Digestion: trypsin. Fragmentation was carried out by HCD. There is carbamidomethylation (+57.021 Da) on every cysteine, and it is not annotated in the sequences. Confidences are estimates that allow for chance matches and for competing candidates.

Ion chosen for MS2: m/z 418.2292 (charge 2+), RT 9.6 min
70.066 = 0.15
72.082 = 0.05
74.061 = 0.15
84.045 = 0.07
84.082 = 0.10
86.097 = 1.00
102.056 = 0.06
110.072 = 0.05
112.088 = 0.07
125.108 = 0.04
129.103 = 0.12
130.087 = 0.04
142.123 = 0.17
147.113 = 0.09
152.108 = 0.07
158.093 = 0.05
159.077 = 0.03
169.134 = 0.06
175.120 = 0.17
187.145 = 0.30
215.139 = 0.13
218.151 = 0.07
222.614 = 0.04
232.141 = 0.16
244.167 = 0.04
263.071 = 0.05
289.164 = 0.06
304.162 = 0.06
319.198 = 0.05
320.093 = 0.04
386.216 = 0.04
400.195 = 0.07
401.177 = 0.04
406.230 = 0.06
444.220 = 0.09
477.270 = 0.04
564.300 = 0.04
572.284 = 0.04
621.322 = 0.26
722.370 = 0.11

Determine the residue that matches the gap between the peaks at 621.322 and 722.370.
Gap 101.048: threonine (T), residue mass 101.048.

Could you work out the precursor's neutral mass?
(m/z − 1.00728) × 2 = 834.444 Da.

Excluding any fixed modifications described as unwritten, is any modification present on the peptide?
No modification to report.

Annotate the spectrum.
mz,ion
147.113,y1
218.151,y2
319.198,y3
406.230,y4
477.270,y5
564.300,y6
621.322,y7
722.370,y8
215.139,b2
129.103,y1-H2O
130.087,y1-NH3
187.145,a2
244.167,a3
159.077,int. TG
74.061,imm. T
84.082,imm. K-NH3
86.097,imm. L/I

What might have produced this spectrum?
{"LTGSASTAK": "very strong, 99%"}

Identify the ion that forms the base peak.
m/z 86.097 corresponds to imm. L/I, i.e. the immonium ion of leucine or isoleucine.

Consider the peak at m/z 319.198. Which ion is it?
You are looking at y3 at m/z 319.198, which corresponds to the last 3 residues (TAK), charge 1+.